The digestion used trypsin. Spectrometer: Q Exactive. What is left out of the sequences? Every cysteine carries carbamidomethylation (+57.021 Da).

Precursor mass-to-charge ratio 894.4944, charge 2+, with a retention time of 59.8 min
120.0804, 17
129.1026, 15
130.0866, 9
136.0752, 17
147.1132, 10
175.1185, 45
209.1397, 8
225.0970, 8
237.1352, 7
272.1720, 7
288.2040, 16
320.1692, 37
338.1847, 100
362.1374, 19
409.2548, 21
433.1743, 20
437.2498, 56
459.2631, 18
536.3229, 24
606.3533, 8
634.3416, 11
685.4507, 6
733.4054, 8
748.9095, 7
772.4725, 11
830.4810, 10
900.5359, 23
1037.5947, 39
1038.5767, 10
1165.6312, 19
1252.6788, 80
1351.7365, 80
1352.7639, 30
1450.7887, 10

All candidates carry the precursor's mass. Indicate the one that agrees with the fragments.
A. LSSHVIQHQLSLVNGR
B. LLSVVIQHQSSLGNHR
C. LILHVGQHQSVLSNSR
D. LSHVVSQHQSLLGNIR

D
Match counts for b and y ions: 1 for A, 1 for B, 1 for C and 13 for D.

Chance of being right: 99%
Fragment matches: 338.1847 -> b3; 1351.7365 -> y12; 1252.6788 -> y11; 437.2498 -> b4; 175.1185 -> y1; 1037.5947 -> y9; 320.1692 -> b3-H2O; 536.3229 -> b5; 900.5359 -> y8; 409.2548 -> a4; 1165.6312 -> y10; 459.2631 -> y4; 288.2040 -> y2; 772.4725 -> y7; 1450.7887 -> y13; 209.1397 -> int HV-CO; 733.4054 -> b7-H2O; 225.0970 -> int SH; 237.1352 -> int HV